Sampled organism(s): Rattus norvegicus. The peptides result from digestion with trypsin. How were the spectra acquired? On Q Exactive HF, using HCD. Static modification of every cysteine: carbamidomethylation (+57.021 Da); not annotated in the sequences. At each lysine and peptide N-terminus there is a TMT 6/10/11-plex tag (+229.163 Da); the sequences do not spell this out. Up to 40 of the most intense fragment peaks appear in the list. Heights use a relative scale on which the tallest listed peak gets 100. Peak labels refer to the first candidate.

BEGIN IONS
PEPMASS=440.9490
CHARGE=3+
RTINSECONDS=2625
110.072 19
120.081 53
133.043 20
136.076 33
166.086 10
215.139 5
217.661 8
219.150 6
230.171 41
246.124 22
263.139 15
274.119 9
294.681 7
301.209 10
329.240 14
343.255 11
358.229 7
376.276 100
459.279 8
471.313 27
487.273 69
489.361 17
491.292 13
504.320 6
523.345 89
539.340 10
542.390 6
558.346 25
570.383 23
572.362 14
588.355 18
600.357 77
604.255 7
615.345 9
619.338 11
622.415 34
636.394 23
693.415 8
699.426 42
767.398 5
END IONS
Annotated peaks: 376.276 y1; 523.345 y2; 600.357 b4; 487.273 b3; 120.081 F immonium; 699.426 b5; 230.171 intact tag; 622.415 y3; 572.362 a4; 301.209 b1; 459.279 a3; 358.229 b2
ID: AGEIVVFK
Estimated probability: 99%
Modified residues: only the fixed ones
Monoisotopic mass: 1319.8219 Da
Explained intensity: 59%
Measured neutral mass: 1319.825 Da
Residues whose order the peaks leave open: none